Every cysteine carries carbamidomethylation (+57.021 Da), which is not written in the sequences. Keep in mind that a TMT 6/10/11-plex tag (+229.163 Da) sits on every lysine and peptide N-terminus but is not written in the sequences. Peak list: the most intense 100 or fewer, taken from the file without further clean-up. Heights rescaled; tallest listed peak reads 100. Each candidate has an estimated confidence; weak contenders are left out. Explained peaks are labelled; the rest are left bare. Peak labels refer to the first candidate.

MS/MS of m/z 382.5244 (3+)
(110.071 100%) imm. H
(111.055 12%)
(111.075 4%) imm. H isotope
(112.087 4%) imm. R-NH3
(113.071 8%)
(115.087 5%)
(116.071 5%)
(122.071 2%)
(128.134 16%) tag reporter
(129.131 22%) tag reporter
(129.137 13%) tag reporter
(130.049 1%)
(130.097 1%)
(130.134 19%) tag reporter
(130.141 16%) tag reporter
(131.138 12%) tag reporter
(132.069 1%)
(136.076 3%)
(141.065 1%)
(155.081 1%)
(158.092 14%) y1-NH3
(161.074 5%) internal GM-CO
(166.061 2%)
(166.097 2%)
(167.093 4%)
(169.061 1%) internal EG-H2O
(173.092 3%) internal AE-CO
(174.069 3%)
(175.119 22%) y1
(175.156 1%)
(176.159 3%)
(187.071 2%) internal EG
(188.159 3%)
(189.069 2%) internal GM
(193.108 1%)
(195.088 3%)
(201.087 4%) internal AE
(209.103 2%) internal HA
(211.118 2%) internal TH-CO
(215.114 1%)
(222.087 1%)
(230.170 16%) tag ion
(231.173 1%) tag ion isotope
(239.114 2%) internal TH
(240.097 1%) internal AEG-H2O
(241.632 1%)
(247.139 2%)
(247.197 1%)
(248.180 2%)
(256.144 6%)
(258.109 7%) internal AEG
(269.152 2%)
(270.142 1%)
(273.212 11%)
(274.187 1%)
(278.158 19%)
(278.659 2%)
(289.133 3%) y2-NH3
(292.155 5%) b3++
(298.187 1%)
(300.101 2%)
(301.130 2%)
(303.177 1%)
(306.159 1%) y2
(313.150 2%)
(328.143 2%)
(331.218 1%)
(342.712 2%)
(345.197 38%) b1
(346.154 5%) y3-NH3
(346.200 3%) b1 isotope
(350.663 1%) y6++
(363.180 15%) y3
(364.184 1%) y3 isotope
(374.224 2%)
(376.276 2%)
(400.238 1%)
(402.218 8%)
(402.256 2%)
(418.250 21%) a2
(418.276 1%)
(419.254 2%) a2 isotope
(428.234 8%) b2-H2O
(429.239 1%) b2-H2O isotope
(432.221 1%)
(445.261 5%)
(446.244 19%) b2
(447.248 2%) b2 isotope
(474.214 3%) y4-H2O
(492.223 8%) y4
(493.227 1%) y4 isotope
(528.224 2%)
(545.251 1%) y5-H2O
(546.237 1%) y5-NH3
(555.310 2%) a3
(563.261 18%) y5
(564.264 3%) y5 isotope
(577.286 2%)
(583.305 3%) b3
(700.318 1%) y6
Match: DTHAEGMR
Probability: 99%
Mods: only the fixed ones
Elemental formula: C43[13C]4H77N14[15N]O16S
Calculated monoisotopic mass: 1144.5498 Da
Precursor error: +1.4 ppm
Backbone bonds with an ion: 7 of 7
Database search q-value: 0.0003
Source protein: Kinesin-like protein KIF15 (KIF15, Q9NS87)
Position in protein: 274-281
Organism: Homo sapiens
Measured neutral mass: 1144.551 Da

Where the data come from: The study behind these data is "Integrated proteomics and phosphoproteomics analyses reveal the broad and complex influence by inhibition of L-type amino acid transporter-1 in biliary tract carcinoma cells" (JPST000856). The sample was sourced from Homo sapiens. Experimental condition: strain: KKU-213; material: biliary tract cancer cells; extract: whole proteome. The proteins had been digested by trypsin. These spectra were measured on Q Exactive.